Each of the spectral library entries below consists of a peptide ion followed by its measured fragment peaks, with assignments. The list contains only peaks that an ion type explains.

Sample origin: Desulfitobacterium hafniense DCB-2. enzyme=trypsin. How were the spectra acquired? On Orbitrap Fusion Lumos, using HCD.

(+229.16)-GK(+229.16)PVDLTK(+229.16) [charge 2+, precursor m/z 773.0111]
1. 230.172 <100> = cleaved tag
2. 376.280 <30> = y1
3. 477.328 <11> = y2
4. 590.413 <52> = y3
5. 616.461 <34> = a2
6. 629.917 <7> = y7++
7. 644.455 <55> = b2
8. 705.438 <11> = y4
9. 812.583 <13> = a4
10. 840.578 <8> = b4
11. 901.562 <47> = y6
12. 955.606 <77> = b5
13. 1068.692 <9> = b6
14. 1141.745 <8> = a7
15. 1169.741 <8> = b7
Match probability: 0.98

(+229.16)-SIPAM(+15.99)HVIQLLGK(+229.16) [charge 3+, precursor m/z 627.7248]
1. 110.072 <100> = imm H
2. 209.142 <11> = internal HV-CO
3. 214.157 <3> = internal IQ-CO
4. 230.172 <31> = cleaved tag
5. 237.137 <5> = internal HV
6. 242.152 <10> = internal IQ
7. 289.210 <3> = a1
8. 316.135 <6> = internal PAM(+15.99)
9. 317.205 <13> = b1
10. 341.221 <3> = internal VIQ
11. 355.237 <4> = internal IQL
12. 376.279 <16> = y1
13. 402.295 <10> = a2
14. 412.280 <3> = b2-H2O
15. 430.291 <50> = b2
16. 433.301 <70> = y2
17. 441.743 <46> = b6++
18. 491.278 <19> = b7++
19. 527.344 <3> = b3
20. 546.387 <61> = y3
21. 547.820 <5> = b8++
22. 570.387 <8> = a4
23. 598.382 <78> = b4
24. 611.851 <5> = b9++
25. 659.472 <42> = y4
26. 681.419 <70> = b5-CH4SO
27. 745.418 <95> = b5
28. 770.506 <17> = y5-NH3
29. 787.531 <32> = y5
30. 818.479 <8> = b6-CH4SO
31. 882.478 <6> = b6
32. 900.616 <53> = y6
33. 999.685 <8> = y7
Match probability: 0.99

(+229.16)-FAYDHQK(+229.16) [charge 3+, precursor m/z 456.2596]
1. 101.072 <4> = imm Q
2. 110.072 <93> = imm H
3. 120.082 <7> = imm F
4. 136.077 <17> = imm Y
5. 225.100 <4> = internal DH-CO
6. 230.173 <53> = cleaved tag
7. 253.096 <6> = internal DH
8. 266.128 <4> = internal HQ
9. 321.204 <9> = y3++
10. 349.248 <8> = a1
11. 376.280 <54> = y1
12. 377.243 <23> = b1
13. 420.285 <8> = a2
14. 432.221 <5> = b5++
15. 448.281 <40> = b2
16. 486.329 <7> = y2-H2O
17. 487.313 <25> = y2-NH3
18. 504.340 <52> = y2
19. 583.350 <8> = a3
20. 611.345 <20> = b3
21. 641.400 <7> = y3
22. 726.373 <100> = b4
23. 756.427 <3> = y4
24. 835.438 <4> = a5
25. 863.434 <4> = b5
Match probability: 0.99